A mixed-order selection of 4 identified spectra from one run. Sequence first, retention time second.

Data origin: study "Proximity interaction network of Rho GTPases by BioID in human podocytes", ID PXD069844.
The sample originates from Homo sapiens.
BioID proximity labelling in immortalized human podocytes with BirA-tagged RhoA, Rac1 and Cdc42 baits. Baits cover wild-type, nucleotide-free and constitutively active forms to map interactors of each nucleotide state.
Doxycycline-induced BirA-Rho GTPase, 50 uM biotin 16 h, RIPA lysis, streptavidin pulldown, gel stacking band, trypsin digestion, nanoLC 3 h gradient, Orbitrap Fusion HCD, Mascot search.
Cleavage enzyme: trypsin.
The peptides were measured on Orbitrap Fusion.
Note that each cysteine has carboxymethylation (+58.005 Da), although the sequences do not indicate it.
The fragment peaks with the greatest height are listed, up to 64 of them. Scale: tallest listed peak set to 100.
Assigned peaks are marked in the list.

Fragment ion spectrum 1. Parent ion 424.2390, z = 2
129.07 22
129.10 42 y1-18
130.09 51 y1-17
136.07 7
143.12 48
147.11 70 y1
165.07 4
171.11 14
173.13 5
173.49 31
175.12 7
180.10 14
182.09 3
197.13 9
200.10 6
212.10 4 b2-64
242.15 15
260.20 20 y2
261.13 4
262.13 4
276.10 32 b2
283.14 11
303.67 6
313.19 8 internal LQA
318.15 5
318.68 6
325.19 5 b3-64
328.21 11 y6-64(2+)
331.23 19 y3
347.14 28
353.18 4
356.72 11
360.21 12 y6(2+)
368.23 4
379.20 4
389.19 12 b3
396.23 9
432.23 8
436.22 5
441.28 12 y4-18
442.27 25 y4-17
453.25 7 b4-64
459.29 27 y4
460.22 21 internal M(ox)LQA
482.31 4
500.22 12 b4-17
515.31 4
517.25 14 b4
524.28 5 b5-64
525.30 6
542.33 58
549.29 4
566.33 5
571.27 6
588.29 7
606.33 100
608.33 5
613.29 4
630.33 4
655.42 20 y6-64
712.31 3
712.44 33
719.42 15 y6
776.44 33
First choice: QM(ox)LQALK (good) or AVMSQALK (speculative)
Another sequence also explains some of the peaks.
Eluted at 43.0 min

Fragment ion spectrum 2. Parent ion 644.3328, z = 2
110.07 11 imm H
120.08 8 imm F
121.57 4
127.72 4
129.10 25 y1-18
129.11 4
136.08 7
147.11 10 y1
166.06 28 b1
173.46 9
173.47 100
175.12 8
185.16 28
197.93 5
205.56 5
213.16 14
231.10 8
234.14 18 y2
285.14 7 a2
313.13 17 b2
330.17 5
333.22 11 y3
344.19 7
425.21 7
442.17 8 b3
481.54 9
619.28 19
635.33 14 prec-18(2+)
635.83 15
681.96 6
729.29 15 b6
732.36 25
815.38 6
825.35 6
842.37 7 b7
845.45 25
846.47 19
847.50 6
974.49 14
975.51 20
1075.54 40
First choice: (fo)-HFEATDILVSK (good)
Eluted at 99.8 min

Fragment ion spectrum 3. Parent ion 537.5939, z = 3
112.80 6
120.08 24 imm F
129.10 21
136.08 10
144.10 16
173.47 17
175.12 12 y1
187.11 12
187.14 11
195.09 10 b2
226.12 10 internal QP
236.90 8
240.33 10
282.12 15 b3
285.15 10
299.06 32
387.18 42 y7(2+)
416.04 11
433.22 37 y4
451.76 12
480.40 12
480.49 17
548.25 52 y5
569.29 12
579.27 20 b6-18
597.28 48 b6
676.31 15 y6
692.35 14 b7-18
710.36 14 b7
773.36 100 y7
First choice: GHSPAFLQPQN(deam)GNSR (firm)
Eluted at 56.6 min

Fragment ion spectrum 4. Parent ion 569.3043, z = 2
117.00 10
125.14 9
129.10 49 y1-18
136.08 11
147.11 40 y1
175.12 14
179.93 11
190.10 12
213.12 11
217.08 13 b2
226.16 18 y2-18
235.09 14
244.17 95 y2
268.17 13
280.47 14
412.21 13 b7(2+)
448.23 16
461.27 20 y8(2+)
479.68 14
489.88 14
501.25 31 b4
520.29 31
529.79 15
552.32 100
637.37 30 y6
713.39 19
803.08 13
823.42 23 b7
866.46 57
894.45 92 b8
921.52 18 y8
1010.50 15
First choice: SEQRPPQAPK (firm)
Eluted at 38.7 min